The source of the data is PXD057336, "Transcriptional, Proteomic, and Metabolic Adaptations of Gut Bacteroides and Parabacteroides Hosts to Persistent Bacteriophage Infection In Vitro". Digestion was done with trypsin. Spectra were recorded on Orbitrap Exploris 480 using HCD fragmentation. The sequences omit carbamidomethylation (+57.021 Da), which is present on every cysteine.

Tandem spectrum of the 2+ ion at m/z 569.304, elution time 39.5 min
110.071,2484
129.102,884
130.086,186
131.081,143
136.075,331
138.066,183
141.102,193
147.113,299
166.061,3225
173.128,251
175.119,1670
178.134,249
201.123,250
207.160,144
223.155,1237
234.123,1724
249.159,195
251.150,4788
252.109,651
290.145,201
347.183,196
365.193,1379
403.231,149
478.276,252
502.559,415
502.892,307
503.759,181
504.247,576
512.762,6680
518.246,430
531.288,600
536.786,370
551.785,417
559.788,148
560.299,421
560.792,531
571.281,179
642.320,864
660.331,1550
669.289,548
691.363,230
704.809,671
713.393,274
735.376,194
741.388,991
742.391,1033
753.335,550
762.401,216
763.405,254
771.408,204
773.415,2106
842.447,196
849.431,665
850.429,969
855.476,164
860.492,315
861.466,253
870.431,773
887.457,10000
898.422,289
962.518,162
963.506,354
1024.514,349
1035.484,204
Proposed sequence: IHNIEQIDR, probability 0.99
Modified residues: none; Theoretical neutral mass: 1136.5938 Da; Cleavages seen: 8 of 8; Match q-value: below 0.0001; Order not shown by the fragments: none
Peaks accounted for:
  110.071 imm H
  175.119 y1
  223.155 a2
  251.150 b2
  252.109 int(HN)
  290.145 y2
  347.183 b3-18
  365.193 b3
  403.231 y3
  478.276 b4
  503.759 y8-18(2+)
  504.247 y8-17(2+)
  512.762 y8(2+)
  531.288 y4
  560.299 precursor-18(2+)
  560.792 precursor-17(2+)
  642.320 y5-18
  660.331 y5
  735.376 b6
  773.415 y6
  870.431 y7-17
  887.457 y7
  1024.514 y8
Looks chimeric with: VRGEEAVISADDSKVK (3+, m/z 568.30): y1 147.113, b5 571.281, y6 691.363, b7 741.388, y7 762.401, y8 849.431, y9 962.518